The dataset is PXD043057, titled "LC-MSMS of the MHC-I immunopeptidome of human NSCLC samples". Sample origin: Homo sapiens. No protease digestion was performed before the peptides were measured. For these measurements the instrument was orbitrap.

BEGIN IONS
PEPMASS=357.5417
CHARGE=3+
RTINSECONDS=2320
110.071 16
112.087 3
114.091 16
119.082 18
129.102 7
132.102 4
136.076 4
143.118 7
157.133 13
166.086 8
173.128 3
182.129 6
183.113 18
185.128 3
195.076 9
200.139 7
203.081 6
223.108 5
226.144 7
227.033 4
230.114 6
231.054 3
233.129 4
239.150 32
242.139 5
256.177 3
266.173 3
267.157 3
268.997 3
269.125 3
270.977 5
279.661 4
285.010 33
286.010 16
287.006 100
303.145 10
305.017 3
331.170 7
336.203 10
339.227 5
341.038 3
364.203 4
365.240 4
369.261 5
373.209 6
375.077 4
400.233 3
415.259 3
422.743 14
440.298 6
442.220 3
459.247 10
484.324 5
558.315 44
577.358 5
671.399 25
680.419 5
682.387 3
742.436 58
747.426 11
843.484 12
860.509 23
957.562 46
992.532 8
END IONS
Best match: TQVAIVRHF (99%)
Molecular formula: C49H79N15O12
Calculated monoisotopic mass: 1069.6033 Da
Error: +0.0 ppm
Matched intensity: 29%
Cleavages seen: 7 of 8
Taxon: Homo sapiens
Stretches of unproven order: T1-Q2
Assigned peaks: y1 = 166.086 | y2 = 303.145 | y3 = 459.247 | y4 = 558.315 | y4^2 = 279.661 | y5 = 671.399 | y5^2 = 336.203 | y6 = 742.436 | b2 = 230.114 | y3-NH3 = 442.220 | int(IVR) = 369.261 | int(AIVR) = 440.298 | imm H = 110.071 | imm R-NH3 = 112.087